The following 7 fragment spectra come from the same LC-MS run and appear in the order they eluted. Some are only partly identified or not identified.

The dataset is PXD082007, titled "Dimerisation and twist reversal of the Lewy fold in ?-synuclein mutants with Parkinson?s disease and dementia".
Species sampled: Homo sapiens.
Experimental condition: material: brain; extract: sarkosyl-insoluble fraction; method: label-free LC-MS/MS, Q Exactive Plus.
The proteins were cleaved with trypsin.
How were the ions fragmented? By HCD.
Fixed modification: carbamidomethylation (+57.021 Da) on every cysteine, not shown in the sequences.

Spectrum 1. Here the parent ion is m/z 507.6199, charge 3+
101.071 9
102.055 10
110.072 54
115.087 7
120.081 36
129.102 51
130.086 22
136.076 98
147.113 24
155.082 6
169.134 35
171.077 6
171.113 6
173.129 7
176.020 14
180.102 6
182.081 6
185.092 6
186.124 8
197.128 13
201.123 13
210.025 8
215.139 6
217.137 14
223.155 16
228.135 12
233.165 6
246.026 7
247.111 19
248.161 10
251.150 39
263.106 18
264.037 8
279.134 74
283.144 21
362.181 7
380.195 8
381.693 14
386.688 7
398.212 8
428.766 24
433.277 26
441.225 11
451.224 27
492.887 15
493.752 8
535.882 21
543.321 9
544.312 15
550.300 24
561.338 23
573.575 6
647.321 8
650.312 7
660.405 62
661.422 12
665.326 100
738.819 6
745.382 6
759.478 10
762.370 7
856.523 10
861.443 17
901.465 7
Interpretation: HLEAVDPVVQGKTK
Confidence: very strong
Monoisotopic mass: 1519.8358 Da; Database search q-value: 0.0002
Peaks accounted for:
* 101.071 = imm(Q)
* 102.055 = imm(E)
* 110.072 = imm(H)
* 129.102 = y1-H2O
* 130.086 = y1-NH3
* 147.113 = y1
* 169.134 = int(PV-CO)
* 171.113 = int(AV)
* 186.124 = int(GK)
* 197.128 = int(PV)
* 223.155 = a2
* 228.135 = int(VQ)
* 248.161 = y2
* 251.150 = b2
* 362.181 = b3-H2O
* 380.195 = b3
* 381.693 = b7^2
* 428.766 = y8^2
* 433.277 = y4
* 451.224 = b4
* 543.321 = y5-H2O
* 544.312 = y5-NH3
* 550.300 = b5
* 561.338 = y5
* 647.321 = b6-H2O
* 660.405 = y6
* 665.326 = b6
* 759.478 = y7
* 762.370 = b7
* 856.523 = y8
* 861.443 = b8

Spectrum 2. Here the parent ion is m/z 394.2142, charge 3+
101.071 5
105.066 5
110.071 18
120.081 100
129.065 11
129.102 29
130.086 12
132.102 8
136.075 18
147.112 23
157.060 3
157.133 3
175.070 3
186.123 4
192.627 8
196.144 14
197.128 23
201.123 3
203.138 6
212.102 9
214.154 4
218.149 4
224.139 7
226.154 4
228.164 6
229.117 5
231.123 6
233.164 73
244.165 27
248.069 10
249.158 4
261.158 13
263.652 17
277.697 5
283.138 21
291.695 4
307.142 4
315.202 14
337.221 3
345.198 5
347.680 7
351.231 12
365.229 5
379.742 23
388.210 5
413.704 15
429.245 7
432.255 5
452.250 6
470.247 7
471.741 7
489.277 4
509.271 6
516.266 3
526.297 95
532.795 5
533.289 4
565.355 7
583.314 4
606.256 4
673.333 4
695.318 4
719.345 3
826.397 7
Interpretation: QIIDQDKHAL
Confidence: moderate
Peaks accounted for:
* 101.071 = a1
* 110.071 = imm(H)
* 132.102 = y1
* 203.138 = y2
* 214.154 = a2
* 224.139 = b2-H2O
* 337.221 = b3-H2O
* 347.680 = y6-NH3^2
* 388.210 = p-H2O^3
* 413.704 = y7^2
* 452.250 = b4-H2O
* 470.247 = y8^2
* 516.266 = b9-H2O^2
* 583.314 = y5
* 826.397 = y7

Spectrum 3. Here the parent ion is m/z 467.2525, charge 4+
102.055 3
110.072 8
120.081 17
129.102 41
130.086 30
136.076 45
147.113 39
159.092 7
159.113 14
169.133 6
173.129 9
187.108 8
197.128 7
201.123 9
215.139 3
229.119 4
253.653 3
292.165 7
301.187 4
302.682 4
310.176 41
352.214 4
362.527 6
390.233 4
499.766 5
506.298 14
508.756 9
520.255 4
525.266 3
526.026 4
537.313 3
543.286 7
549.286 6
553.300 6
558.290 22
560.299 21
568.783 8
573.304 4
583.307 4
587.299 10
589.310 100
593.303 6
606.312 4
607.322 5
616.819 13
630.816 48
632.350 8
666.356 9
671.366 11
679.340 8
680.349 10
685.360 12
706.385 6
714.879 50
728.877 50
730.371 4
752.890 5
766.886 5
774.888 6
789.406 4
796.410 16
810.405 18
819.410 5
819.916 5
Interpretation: VSLNCRARASPFPVYK selected as M+1
Confidence: very strong
Monoisotopic mass: 1863.9778 Da; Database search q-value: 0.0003
Peaks accounted for:
* 120.081 = imm(F)
* 129.102 = y1-H2O
* 130.086 = y1-NH3
* 136.076 = imm(Y)
* 147.113 = y1
* 159.113 = a2
* 169.133 = int(PV-CO)
* 173.129 = int(SL-CO)
* 187.108 = b2
* 197.128 = int(PV)
* 201.123 = int(SL)
* 253.653 = y4^2
* 292.165 = y2-H2O
* 310.176 = y2
* 506.298 = y4
* 549.286 = b10-H2O^2
* 558.290 = b10^2
* 560.299 = y14^3
* 589.310 = y15^3
* 680.349 = b12^2
* 728.877 = b13^2
* 730.371 = b6
* 774.888 = y13-NH3^2

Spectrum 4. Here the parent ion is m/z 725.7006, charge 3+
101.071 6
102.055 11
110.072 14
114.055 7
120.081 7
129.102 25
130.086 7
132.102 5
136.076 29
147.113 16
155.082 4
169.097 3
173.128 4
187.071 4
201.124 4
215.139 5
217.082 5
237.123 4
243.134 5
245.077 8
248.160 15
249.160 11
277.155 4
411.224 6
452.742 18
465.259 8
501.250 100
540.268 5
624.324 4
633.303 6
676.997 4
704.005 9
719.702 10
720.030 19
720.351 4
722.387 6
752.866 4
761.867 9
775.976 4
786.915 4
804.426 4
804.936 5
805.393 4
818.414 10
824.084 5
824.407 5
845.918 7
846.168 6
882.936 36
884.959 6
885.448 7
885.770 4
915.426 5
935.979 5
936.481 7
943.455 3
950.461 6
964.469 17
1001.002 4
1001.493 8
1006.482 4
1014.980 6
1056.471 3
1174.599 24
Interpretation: VGVRTRGCN[+0.9840]GLSYTLEYTK
Confidence: strong
Monoisotopic mass: 2174.0790 Da; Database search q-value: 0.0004
Peaks accounted for:
* 102.055 = imm(E)
* 129.102 = a2
* 130.086 = y1-NH3
* 136.076 = imm(Y)
* 147.113 = y1
* 173.128 = int(LS-CO)
* 201.124 = int(LS)
* 215.139 = int(TL)
* 243.134 = int(LE)
* 248.160 = y2
* 411.224 = y3
* 501.250 = b9^2
* 540.268 = y4
* 719.702 = p-H2O^3
* 720.030 = p-NH3^3
* 752.866 = b14-H2O^2
* 761.867 = b14^2
* 818.414 = b15^2
* 882.936 = b16^2
* 964.469 = b17^2
* 1001.002 = y17-H2O^2
* 1001.493 = b9
* 1006.482 = b18-NH3^2
* 1174.599 = y10

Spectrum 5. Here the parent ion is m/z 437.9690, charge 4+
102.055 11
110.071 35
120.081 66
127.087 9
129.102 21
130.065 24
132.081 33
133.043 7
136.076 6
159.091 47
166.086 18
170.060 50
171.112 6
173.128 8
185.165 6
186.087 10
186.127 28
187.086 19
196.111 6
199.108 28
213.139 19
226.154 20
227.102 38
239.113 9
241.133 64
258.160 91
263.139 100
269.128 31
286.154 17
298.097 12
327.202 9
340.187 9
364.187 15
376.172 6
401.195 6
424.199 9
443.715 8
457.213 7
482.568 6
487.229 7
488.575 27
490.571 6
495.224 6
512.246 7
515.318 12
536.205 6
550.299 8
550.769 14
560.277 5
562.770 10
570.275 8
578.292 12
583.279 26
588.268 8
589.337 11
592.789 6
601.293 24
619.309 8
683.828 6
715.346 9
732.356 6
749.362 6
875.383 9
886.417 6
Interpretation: WVPEITHHCPKTPF
Confidence: very strong
Monoisotopic mass: 1747.8504 Da; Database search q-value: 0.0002
Peaks accounted for:
* 102.055 = imm(E)
* 110.071 = imm(H)
* 120.081 = imm(F)
* 133.043 = imm(C(cam))
* 159.091 = imm(W)
* 166.086 = y1
* 171.112 = int(TP-CO)
* 199.108 = int(TP)
* 226.154 = int(PK)
* 227.102 = int(PE)
* 239.113 = int(TH)
* 258.160 = a2
* 263.139 = y2
* 286.154 = b2
* 298.097 = int(HC)
* 327.202 = int(PKT)
* 340.187 = int(PEI)
* 364.187 = y3
* 376.172 = int(THH)
* 443.715 = y7^2
* 487.229 = int(CPKT)
* 488.575 = y12^3
* 512.246 = b4
* 536.205 = int(THHC)
* 562.770 = y9^2
* 578.292 = int(PEITH)
* 589.337 = y5
* 619.309 = y10^2
* 683.828 = y11^2
* 715.346 = int(PEITHH)
* 732.356 = y12^2
* 749.362 = y6
* 886.417 = y7

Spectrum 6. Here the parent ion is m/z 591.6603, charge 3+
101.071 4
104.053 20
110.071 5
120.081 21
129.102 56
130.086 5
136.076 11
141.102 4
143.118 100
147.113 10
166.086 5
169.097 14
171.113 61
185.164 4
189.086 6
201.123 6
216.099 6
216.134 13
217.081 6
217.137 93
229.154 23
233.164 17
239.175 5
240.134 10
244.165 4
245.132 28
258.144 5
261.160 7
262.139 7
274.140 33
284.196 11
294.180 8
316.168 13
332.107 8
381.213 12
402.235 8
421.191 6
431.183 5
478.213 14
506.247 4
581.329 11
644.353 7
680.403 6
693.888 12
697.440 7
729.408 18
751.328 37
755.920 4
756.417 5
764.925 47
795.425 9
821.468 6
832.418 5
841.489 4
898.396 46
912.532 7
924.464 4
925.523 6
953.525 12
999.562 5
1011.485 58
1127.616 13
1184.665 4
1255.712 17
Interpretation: MLAAVSRVLSGASQKPAS
Confidence: very strong
Monoisotopic mass: 1771.9615 Da; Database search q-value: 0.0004
Peaks accounted for:
* 101.071 = imm(Q)
* 104.053 = imm(M)
* 216.099 = int(SGA)
* 217.137 = a2
* 240.134 = int(AVS-H2O)
* 245.132 = b2
* 258.144 = int(AVS)
* 274.140 = y3
* 316.168 = b3
* 402.235 = y4
* 644.353 = y13^2
* 693.888 = y14^2
* 729.408 = b7
* 755.920 = y16-H2O^2
* 756.417 = y16-NH3^2
* 764.925 = y16^2
* 821.468 = y17^2
* 832.418 = y9

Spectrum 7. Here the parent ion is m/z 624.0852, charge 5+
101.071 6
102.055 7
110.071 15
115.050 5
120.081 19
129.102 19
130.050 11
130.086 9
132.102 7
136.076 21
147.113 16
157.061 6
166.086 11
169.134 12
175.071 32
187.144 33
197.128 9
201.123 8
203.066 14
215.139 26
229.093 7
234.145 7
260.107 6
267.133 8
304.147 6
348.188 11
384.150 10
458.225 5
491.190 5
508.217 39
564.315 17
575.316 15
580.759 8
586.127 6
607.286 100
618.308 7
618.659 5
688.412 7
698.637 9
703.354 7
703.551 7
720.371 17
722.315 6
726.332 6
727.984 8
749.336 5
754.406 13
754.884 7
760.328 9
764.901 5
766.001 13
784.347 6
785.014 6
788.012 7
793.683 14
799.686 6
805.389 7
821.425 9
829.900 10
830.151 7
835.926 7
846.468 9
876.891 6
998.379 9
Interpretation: DSNN[+0.9840]LCLHFNPRFNAHGDANTIVCNSK
Confidence: very weak
Other contenders: DSN[+0.9840]NLCLHFNPRFNAHGDANTIVCNSK, very weak; DSNNLCLHFNPRFN[+0.9840]AHGDANTIVCNSK, very weak; DSNNLCLHFNPRFNAHGDAN[+0.9840]TIVCNSK, very weak
Positional isomers that this scan does not fully resolve.
Peaks accounted for (first sequence):
* 110.071 = imm(H)
* 120.081 = imm(F)
* 129.102 = y1-H2O
* 130.086 = y1-NH3
* 147.113 = y1
* 166.086 = y3-NH3^2
* 175.071 = a2
* 187.144 = int(TI-CO)
* 197.128 = int(TI-H2O)
* 203.066 = b2
* 215.139 = int(TI)
* 234.145 = y2
* 260.107 = int(VC)
* 304.147 = y5^2
* 348.188 = y3
* 491.190 = y4-NH3
* 508.217 = y4
* 607.286 = y5
* 720.371 = y6
* 726.332 = b12-H2O^2
* 727.984 = b19^3
* 766.001 = b20^3
* 799.686 = b21^3
* 821.425 = y7